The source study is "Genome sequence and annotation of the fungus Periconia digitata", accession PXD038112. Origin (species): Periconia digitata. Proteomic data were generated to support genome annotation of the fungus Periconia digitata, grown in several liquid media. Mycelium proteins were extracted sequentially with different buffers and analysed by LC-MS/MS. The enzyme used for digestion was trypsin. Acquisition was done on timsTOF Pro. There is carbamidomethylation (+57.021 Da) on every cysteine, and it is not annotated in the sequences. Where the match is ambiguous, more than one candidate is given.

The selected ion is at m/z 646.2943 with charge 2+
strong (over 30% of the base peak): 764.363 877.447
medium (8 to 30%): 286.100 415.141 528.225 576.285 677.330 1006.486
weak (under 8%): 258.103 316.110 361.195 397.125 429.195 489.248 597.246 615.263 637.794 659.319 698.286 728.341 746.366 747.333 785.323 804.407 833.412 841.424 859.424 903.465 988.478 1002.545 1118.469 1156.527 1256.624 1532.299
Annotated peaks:
y6	764.363
y7	877.447
y5	677.330
y8	1006.486
b4	415.141
b3	286.100
y4	576.285
b5	528.225
y8-H2O	988.478
y6-NH3	747.333
b6-H2O	597.246
y3	489.248
y2	361.195
int. DAE	316.110
b7-H2O	698.286
b6	615.263
y7-H2O	859.424
a3	258.103
b8-H2O	785.323
b4-H2O	397.125
int. DAEI	429.195
y5-H2O	659.319
Likeliest peptide: (ac)-GDAEISTSQWR
Conf.: 99%
Competing matches: none found
Chemical formula: C54H82N16O21
Calculated mass: 1290.5840 Da
Error: -7.7 ppm
Share of listed intensity explained: 93%
Neutral mass: 1290.574 Da
Stretches of unproven order: G1-A3, W10-R11